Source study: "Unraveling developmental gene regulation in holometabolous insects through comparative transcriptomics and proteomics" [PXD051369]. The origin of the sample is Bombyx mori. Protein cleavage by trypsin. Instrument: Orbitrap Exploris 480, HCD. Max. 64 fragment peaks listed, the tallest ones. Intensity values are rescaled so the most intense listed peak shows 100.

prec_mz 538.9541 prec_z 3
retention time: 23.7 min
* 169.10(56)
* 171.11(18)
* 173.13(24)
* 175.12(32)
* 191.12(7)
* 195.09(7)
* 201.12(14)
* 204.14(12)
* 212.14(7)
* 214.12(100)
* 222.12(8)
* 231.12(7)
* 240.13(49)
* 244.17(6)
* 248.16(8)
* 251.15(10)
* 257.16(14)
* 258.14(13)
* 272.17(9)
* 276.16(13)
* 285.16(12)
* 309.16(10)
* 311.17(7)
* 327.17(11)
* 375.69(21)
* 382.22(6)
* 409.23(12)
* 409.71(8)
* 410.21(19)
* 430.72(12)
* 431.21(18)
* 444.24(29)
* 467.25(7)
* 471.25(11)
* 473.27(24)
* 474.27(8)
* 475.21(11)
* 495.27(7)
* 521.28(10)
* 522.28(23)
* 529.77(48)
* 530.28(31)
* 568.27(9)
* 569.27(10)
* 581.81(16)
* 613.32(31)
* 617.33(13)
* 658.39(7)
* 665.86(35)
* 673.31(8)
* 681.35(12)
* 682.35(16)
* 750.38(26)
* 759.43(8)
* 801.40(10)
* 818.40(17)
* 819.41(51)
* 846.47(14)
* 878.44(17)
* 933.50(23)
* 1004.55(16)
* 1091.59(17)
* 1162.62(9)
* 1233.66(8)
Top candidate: AAAAPAASASSTK[Carbamidomethyl]PASAK (fair)
Matched peaks: b3 (214.12), int AAP (240.13), y14^2+ (665.86), y5 (473.27), y9 (933.50), y11 (1091.59), y10 (1004.55), y12^2+ (581.81), b9 (682.35), y8 (846.47), a4 (257.16), y2-17 (201.12), y13^2+ (617.33), b4 (285.16), int PAAS (327.17), y12 (1162.62), y7 (759.43), y13 (1233.66), y6 (658.39), int AAAP (311.17), y9^2+ (467.25), b5 (382.22)